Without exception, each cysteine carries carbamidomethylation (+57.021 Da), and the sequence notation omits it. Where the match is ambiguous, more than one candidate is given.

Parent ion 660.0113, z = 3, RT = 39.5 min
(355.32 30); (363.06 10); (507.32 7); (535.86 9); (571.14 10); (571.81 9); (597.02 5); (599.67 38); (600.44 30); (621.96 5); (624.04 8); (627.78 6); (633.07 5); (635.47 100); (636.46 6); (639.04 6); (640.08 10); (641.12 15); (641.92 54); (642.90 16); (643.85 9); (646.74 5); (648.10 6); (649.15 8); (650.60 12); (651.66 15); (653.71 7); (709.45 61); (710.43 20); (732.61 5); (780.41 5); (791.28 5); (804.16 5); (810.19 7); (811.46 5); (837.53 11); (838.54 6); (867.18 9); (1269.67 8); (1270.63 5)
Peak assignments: y7 = 709.45, y7++ = 355.32, y8 = 780.41, y9 = 837.53, y14++ = 640.08, b9++ = 507.32, b10++ = 535.86, b11++ = 571.14, b12++ = 599.67, b13 = 1269.67, b13++ = 635.47, b15++ = 732.61, b18++ = 867.18, y7 iso1 = 710.43, b13 iso1 = 1270.63
Likeliest peptide: (ac)-MESGPRAELGAGAPPAVVAR, 90%
Modified residues: acetylation on the N-terminus | Chemical formula: C84H140N26O27S | Monoisotopic mass: 1977.0102 Da | Error: +0.9 ppm | Explained intensity: 55% | Bonds covered: 8 of 19 | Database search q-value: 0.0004 | Protein's organism: Homo sapiens | Observed mass: 1977.012 Da | Residues the ladder does not order: M1-R6, A7-L9, A16-V18, A19-R20

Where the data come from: Organisms in this study: Homo sapiens and Mus musculus. Recorded for this sample: treatment: ITGAV immunoprecipitation; extract: anti-ITGAV pull-down with streptavidin magnetic beads. Enzyme used for proteolysis: trypsin. Mass spectrometer: Orbitrap Fusion Lumos. Fragmentation method: CID. The fragment scans are low resolution (about ±0.5 m/z).